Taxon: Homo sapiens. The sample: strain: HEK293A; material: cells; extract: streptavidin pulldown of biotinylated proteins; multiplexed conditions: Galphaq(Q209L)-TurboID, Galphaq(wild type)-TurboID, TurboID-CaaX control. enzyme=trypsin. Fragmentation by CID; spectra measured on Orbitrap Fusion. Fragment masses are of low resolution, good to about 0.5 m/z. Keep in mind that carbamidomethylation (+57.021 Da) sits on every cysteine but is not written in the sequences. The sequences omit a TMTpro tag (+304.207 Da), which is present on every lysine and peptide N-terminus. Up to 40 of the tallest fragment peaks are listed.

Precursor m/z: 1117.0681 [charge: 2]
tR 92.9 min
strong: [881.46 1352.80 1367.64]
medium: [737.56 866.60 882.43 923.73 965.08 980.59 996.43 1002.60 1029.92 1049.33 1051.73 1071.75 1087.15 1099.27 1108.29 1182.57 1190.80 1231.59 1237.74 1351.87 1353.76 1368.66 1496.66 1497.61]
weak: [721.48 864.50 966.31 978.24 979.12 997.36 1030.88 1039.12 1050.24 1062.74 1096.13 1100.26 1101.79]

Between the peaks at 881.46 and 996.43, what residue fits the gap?
Delta = 114.97; match: aspartate (D) (residue mass 115.03).

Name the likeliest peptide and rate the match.
* KEGQWDCSSCLVR (0.99)

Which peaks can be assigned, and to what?
y6	721.48
b1	737.56
y7-NH3	864.50
b2	866.60
y7	881.46
y7+i	882.43
b3	923.73
b11(2+)	980.59
y8	996.43
y8+i	997.36
b4	1051.73
parent-H2O(2+)	1108.29
y9	1182.57
b5	1237.74
b6	1352.80
b6+i	1353.76
y11	1367.64
y11+i	1368.66
y12	1496.66
y12+i	1497.61